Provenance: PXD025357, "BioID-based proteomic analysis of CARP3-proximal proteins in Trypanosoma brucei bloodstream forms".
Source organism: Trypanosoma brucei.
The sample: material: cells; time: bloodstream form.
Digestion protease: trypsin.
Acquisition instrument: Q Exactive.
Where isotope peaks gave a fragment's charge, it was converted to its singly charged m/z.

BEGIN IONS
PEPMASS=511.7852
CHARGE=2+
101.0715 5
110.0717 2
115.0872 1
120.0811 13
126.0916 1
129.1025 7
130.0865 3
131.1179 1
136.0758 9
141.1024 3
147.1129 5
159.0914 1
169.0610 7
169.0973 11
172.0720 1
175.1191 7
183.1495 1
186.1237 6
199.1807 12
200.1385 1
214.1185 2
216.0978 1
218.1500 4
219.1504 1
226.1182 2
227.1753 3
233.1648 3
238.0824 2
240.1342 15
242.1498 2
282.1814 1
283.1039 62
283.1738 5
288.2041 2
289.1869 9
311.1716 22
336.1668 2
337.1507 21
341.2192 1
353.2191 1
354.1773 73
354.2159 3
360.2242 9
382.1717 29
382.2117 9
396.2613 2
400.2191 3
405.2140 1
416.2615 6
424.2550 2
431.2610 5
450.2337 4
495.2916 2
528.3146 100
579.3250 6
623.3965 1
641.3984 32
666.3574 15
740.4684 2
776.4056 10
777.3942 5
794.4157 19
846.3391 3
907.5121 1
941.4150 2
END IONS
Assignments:
y1+: 147.1129
y2+: 218.1500
y3+: 289.1869
y4+: 360.2242
y5+: 431.2610
y6+: 528.3146
y7+: 641.3984
y8+: 740.4684
b2+: 169.0610
b3+: 283.1039
b4+: 382.1717
y1-H2O+: 129.1025
y1-NH3+: 130.0865
y2-H2O+: 200.1385
a4+: 354.1773
internal PA-CO: 141.1024
internal PA: 169.0973
internal GN: 172.0720
internal NV-CO: 186.1237
internal NV: 214.1185
internal PAA: 240.1342
internal LPA: 282.1814
internal PAAA: 311.1716
internal LPAA: 353.2191
internal PAAAA: 382.2117
internal NVLP: 424.2550
imm Q: 101.0715
First choice: [-17.0265]-QGNVLPAAAAK - almost certain
PTMs: cyclisation to pyroglutamate on the N-terminus; Formula: C45H75N13O14; Monoisotopic mass: 1021.5556 Da; Error: +0.2 ppm; Bond coverage: 9 of 10; Protein match: Palmitoyltransferase (Tb11.02.4090, Q385E7); Position in protein: 563-573; Observed mass: 1021.556 Da; Order taken from the database: Q1-G2